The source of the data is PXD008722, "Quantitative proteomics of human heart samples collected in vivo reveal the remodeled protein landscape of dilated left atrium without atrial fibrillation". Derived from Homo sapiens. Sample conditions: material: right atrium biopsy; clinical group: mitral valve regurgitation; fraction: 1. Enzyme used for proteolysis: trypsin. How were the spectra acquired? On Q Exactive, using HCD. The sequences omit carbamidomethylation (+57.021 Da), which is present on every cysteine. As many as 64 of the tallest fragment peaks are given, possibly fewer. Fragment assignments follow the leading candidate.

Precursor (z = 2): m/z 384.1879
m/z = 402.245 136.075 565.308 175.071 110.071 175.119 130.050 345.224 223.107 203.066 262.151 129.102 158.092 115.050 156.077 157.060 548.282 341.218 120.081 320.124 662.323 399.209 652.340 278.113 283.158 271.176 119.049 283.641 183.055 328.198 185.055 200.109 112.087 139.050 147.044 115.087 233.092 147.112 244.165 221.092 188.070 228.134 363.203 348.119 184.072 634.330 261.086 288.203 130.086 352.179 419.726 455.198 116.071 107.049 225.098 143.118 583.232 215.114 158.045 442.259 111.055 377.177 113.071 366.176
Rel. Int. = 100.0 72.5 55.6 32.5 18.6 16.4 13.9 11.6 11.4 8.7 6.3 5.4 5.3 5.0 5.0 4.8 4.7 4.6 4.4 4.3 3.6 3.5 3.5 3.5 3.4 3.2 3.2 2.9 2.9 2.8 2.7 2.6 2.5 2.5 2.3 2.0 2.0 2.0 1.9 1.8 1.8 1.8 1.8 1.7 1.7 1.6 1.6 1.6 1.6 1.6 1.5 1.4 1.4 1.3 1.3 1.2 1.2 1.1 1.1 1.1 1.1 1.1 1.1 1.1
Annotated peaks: 175.12: y1, 288.20: y2, 345.22: y3, 402.25: y4, 565.31: y5, 283.16: y5^2, 652.34: y6, 203.07: b2, 158.09: y1-NH3, 271.18: y2-NH3, 328.20: y3-NH3, 548.28: y5-NH3, 634.33: y6-H2O, 185.06: b2-H2O, 348.12: b3-H2O, 175.07: a2, 115.05: internal GG, 221.09: internal YG, 228.13: internal GGL, 278.11: internal YGG, 112.09: imm R-NH3, 136.08: imm Y
Best match: DSYGGLR
Assignment confidence: 99%
PTMs: none; Monoisotopic mass: 766.3610 Da; Share of listed intensity explained: 71%; Bond coverage: 6 of 6; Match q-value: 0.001; Protein: Ubiquitin carboxyl-terminal hydrolase 28 (USP28, Q96RU2); Protein positions: 632-638; Species: Homo sapiens; Order taken from the database: none